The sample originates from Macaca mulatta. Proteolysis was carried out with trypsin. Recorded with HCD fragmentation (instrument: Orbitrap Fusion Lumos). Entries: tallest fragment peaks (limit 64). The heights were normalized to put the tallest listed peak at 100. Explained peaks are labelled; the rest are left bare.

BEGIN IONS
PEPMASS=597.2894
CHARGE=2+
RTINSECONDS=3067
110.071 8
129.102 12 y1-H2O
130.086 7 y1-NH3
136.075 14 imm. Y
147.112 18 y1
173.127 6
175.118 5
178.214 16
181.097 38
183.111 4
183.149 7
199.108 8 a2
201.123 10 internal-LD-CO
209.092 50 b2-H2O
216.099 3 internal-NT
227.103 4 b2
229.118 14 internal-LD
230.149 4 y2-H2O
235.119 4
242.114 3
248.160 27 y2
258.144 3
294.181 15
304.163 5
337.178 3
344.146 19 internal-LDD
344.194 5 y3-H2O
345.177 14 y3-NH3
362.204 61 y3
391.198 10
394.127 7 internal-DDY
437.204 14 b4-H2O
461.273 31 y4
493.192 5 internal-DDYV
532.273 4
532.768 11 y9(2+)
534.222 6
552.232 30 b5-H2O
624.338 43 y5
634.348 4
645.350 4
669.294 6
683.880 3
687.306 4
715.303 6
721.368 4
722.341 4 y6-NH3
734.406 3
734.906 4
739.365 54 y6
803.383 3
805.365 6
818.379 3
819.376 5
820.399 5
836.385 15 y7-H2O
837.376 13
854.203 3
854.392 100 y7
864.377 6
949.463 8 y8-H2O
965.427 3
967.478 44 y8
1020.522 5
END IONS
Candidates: {"EPLDDYVNTK": "confident, 99%"}
Calculated mass: 1192.5612 Da | Intensity explained: 73% | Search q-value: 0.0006 | Protein's organism: Macaca mulatta | Cleavage: one end was not made by the enzyme | Order not fixed by the main ion series: none